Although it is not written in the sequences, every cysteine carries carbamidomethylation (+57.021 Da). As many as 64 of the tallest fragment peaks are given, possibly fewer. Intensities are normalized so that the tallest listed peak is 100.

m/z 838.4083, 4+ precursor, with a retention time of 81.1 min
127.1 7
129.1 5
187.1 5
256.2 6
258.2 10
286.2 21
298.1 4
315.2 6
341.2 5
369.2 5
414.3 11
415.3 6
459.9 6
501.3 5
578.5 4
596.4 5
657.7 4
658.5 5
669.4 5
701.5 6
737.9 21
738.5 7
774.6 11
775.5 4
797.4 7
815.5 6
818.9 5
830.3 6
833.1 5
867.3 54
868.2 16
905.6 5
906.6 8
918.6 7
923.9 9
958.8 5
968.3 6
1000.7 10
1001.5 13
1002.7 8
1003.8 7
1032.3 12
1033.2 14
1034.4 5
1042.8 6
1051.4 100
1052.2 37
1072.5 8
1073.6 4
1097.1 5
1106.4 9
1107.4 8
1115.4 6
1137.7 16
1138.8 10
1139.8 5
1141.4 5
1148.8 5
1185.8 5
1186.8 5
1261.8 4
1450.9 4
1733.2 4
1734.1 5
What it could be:
  EAEREAEADASEGADM(ox)LM(ox)VKPGLPYLDVLAK [fairly high]
Mods: oxidation on M16 and oxidation on M18; Calculated mass: 3349.6058 Da; From protein: Delta-aminolevulinic acid dehydratase (PBGS, S8F7E9); Position in protein: 550-580; Protein's organism: Toxoplasma gondii; Neutral mass: 3349.604 Da; Order taken from the database: E1-E7, A8-D9, S11-E12, G13-A14, D15-V19, P21-L23, P24-Y25, L26-K31
Peak annotations: 1001.5 -> b9, 1032.3 -> y19++, 1002.7 -> b9 isotope, 1072.5 -> b10, 918.6 -> y8, 797.4 -> b7-H2O, 968.3 -> y17++, 459.9 -> y8++, 815.5 -> b7, 1185.8 -> y11, 658.5 -> y6, 501.3 -> b9++, 1186.8 -> y11 isotope, 129.1 -> y1-H2O, 1073.6 -> b10 isotope, 657.7 -> y12++

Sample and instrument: The sample under study is from Toxoplasma gondii. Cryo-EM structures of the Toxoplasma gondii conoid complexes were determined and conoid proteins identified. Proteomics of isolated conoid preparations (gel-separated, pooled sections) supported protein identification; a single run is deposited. Digestion of the proteins employed trypsin. Which instrument? Orbitrap Eclipse. Fragment tolerance: 0.5 m/z.